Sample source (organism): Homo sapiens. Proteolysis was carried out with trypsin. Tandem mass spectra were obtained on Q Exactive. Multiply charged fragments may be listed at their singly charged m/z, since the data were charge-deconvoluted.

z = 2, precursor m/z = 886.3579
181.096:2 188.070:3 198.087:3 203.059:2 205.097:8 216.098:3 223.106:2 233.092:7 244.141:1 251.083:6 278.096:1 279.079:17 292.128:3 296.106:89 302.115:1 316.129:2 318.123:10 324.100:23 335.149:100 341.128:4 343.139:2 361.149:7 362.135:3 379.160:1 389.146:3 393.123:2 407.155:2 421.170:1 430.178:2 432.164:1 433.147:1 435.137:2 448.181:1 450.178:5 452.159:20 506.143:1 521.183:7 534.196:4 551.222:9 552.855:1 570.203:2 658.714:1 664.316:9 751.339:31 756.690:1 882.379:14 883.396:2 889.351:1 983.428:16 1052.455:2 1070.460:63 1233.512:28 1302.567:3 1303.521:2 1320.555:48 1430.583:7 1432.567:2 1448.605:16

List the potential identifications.
C(+57.02)YQSYSTMSITDC(+57.02)R, 99%

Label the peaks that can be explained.
y2 335.15
y3 450.18
y4 551.22
y6 751.34
y7 882.38
y8 983.43
y9 1070.46
y10 1233.51
y11 1320.56
y12 1448.61
b2 324.10
b3 452.16
y2-17 318.12
y3-18 432.16
y3-17 433.15
y4-17 534.20
y9-18 1052.46
y11-17 1303.52
b3-17 435.14
b4-18 521.18
a2 296.11
int(QS-18) 198.09
int(QS) 216.10
int(YQ) 292.13
int(YQS-18) 361.15
int(YQS) 379.16

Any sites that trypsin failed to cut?
The peptide contains none.

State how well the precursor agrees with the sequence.
m/z calculated: 886.3578. Resulting error: +0.1 ppm.